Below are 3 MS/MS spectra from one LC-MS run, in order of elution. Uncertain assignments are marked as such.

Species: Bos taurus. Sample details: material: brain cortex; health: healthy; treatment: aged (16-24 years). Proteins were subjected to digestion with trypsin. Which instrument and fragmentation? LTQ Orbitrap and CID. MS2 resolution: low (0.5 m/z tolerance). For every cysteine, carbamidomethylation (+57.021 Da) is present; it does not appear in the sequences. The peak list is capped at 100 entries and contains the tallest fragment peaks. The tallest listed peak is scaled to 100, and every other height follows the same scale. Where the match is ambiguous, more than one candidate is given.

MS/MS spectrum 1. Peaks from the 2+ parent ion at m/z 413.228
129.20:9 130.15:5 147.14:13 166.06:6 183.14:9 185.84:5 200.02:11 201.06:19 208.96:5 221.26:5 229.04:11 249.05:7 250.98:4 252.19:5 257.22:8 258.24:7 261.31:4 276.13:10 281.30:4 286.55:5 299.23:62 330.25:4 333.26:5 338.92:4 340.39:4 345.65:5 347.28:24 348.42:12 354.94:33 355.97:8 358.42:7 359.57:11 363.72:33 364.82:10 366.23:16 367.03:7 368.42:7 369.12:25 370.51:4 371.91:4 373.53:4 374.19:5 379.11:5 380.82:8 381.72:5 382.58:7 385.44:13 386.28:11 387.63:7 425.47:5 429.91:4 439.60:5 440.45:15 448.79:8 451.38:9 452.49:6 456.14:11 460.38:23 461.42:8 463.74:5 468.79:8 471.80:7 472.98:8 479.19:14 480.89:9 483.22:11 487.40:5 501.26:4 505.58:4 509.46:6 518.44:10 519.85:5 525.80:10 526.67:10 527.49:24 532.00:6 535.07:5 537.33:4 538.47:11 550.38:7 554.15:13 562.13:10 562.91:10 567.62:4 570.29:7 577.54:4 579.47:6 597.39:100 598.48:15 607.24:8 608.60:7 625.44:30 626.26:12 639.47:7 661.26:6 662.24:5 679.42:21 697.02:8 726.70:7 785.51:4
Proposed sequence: VEHLAEK, 0.85; else other, 0.15
Share of listed intensity explained: 38%
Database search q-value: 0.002
Protein match: Alpha-actinin-2 (ACTN2, Q3ZC55)
Neutral mass: 824.441 Da
Peak annotations:
- 129.20: y1-H2O
- 147.14: y1
- 229.04: b2
- 276.13: y2
- 299.23: y5++
- 330.25: y3-NH3
- 347.28: y3
- 354.94: y6-H2O++
- 363.72: y6++
- 366.23: b3
- 460.38: y4
- 479.19: b4
- 550.38: b5
- 579.47: y5-H2O
- 597.39: y5
- 598.48: y5 isotope
- 679.42: b6

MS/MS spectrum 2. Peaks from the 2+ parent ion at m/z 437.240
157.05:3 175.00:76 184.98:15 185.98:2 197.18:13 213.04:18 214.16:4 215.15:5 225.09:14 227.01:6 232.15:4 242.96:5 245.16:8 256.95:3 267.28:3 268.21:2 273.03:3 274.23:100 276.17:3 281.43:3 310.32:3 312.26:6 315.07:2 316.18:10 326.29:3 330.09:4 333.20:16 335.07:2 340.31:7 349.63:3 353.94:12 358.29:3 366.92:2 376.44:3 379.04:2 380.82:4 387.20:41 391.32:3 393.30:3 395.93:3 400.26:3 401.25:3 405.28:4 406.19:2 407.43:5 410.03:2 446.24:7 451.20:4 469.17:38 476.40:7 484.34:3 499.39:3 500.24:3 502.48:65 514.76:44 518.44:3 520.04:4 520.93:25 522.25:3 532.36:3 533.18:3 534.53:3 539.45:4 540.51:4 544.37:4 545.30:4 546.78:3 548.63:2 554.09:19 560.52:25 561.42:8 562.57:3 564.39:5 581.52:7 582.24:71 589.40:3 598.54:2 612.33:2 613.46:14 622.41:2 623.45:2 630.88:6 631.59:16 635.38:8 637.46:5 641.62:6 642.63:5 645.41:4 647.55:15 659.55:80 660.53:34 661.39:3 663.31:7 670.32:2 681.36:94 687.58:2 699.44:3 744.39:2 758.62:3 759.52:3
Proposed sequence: ELEDLVR, 0.95
Share of listed intensity explained: 48%
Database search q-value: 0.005
Protein match: NAD-dependent protein deacetylase sirtuin-2 (SIRT2, F6QK60)
Neutral mass: 872.465 Da
Peak annotations:
- 175.00: y1
- 215.15: a2
- 225.09: b2-H2O
- 274.23: y2
- 316.18: y5++
- 387.20: y3
- 469.17: b4-H2O
- 502.48: y4
- 582.24: b5-H2O
- 613.46: y5-H2O
- 631.59: y5
- 681.36: b6-H2O
- 699.44: b6

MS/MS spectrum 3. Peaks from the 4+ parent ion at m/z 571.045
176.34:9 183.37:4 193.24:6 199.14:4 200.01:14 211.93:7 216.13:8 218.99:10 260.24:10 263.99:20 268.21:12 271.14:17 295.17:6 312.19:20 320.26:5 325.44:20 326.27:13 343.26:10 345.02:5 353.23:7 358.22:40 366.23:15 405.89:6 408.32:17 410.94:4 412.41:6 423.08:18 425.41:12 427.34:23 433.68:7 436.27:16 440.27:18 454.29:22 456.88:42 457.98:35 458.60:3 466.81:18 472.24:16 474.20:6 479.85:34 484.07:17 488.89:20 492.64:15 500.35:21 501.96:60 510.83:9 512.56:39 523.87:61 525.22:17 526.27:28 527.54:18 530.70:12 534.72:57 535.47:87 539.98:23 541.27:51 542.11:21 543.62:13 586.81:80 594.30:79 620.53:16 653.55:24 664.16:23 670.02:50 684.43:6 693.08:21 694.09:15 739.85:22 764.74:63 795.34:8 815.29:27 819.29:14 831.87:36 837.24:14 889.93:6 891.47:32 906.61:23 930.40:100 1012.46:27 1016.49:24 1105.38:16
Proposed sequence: unidentified
Neutral mass: 2280.151 Da